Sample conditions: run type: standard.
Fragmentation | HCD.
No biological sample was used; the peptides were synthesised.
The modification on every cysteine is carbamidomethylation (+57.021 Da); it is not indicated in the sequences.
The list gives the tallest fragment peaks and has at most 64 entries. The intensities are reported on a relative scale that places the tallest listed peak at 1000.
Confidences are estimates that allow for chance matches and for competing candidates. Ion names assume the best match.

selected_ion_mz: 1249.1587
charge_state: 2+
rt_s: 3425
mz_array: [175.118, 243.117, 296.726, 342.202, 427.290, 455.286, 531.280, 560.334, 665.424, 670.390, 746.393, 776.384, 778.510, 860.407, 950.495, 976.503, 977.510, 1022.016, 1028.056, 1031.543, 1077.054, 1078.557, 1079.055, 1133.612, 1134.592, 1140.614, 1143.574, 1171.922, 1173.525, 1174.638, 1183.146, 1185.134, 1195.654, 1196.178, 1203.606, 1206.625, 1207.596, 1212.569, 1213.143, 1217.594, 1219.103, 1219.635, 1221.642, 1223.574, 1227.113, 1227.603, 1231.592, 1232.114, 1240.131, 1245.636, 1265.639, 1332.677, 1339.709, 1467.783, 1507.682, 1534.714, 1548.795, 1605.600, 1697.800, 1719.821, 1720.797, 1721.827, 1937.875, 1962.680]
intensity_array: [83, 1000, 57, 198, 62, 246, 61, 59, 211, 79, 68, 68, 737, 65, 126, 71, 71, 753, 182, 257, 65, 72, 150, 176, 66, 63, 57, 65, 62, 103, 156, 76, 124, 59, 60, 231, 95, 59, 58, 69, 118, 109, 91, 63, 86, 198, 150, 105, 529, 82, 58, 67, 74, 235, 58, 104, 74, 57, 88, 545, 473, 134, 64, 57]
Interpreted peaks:
- 342.20: b3+
- 427.29: a4+
- 455.29: b4+
- 665.42: b6+
- 776.38: y7+
- 778.51: b7+
- 860.41: y16++
- 976.50: y9+
- 977.51: y9+ iso1
- 1022.02: y19++
- 1078.56: y20++
- 1079.06: y20++ iso1
- 1134.59: y11+
- 1240.13: p-H2O++
- 1265.64: y12+
- 1719.82: y16+
Possible identities:
1) VLEIPLLPENNMSASIDCAGILK | 90%
Modifications: only the fixed ones
Molecular formula: C109H185N27O35S2
Calculated monoisotopic mass: 2496.2968 Da
Intensity explained: 39%
Residues the ladder does not order: V1-E3, P5-L6, P8-N11, S13-A14, S15-I16, D17-K23